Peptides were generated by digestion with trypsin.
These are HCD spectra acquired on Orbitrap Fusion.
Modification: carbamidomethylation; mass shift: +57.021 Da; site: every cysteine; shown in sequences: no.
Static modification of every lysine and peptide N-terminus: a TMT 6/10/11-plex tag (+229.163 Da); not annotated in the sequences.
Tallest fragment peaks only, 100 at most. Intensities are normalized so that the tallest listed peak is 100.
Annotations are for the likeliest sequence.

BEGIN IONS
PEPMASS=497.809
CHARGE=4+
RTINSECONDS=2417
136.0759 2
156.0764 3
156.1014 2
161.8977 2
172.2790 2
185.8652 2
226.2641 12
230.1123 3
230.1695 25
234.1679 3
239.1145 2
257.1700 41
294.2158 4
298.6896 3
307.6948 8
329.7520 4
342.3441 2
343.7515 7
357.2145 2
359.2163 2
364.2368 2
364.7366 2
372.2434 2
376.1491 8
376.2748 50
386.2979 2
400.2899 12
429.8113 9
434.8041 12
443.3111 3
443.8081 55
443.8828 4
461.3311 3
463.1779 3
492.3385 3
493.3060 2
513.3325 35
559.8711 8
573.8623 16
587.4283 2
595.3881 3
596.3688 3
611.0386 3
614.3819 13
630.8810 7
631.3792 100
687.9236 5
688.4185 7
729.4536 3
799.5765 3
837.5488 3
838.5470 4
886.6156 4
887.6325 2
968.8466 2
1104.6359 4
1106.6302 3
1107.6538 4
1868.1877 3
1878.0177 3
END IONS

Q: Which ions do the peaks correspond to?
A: y1 (376.2748), y2 (513.3325), y2++ (257.1700), y3 (614.3819), y3++ (307.6948), y4++ (364.2368), b1 (587.4283), b1++ (294.2158), b2++ (343.7515), b3 (799.5765), b3++ (400.2899), b4 (886.6156), b4++ (443.8081), b5++ (492.3385), b6++ (573.8623), b7++ (631.3792), b8++ (687.9236), y3-H2O (596.3688), y3-H2O++ (298.6896), b4-H2O++ (434.8041), parent-H2O++++ (493.3060), TH internal (239.1145), PYD internal (376.1491), SPYD internal (463.1779), imm(Y) (136.0759), cleaved tag (230.1695)

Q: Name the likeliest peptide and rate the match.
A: KVLSPYDLTHK
Confidence in the match: 99%
Close rivals: none close

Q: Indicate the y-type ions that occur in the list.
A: y1, y2, y3 and y4.

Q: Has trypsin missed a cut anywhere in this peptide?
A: The enzyme failed to cut after K1, giving a count of 1.